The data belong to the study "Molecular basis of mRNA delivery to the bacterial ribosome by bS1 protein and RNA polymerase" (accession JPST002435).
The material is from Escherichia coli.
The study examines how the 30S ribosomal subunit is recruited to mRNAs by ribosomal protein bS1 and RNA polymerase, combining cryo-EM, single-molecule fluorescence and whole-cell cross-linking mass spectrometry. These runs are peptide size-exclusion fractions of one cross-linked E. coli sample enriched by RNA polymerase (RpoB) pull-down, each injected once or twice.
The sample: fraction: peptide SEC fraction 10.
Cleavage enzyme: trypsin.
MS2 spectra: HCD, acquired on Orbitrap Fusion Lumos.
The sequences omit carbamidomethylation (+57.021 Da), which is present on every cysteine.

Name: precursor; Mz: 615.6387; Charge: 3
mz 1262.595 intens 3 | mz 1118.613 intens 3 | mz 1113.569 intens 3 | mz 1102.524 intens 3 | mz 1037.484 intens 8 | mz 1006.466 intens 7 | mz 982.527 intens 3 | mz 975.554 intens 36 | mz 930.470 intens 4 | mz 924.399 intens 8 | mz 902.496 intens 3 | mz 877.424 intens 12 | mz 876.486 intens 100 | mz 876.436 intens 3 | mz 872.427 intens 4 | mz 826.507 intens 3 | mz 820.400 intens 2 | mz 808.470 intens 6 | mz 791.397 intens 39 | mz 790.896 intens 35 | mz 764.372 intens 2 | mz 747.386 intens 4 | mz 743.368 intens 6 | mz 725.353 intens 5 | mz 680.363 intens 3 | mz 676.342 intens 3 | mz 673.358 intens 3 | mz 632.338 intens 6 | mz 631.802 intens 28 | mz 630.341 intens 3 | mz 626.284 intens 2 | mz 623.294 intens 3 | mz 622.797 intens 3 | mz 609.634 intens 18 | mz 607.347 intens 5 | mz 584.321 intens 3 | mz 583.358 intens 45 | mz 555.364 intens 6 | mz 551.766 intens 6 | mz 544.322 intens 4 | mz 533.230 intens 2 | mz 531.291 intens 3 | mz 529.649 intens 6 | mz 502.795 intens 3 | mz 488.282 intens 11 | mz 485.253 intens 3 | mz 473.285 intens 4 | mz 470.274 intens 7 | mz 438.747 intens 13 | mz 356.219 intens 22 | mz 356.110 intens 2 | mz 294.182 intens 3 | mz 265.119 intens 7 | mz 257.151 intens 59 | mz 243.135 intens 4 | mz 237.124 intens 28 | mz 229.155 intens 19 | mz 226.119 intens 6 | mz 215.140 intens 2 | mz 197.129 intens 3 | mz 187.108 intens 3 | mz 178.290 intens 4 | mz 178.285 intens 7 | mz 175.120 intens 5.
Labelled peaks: y2 +FK (294.182); y5 +IEA (607.347); y8 +DFI (982.527); y9 +M (1113.569); y11^2 +TH (676.342); y13^2 +TQ (790.896); y14^2 +Y (872.427); b2 +TY (265.119); a2 (237.124); precursor-18^3 (609.634); y13^2 M+1 (791.397)
Proposed sequence: TYTQTHMDFIIEAFK [0.65]
Observed mass: 1843.894 Da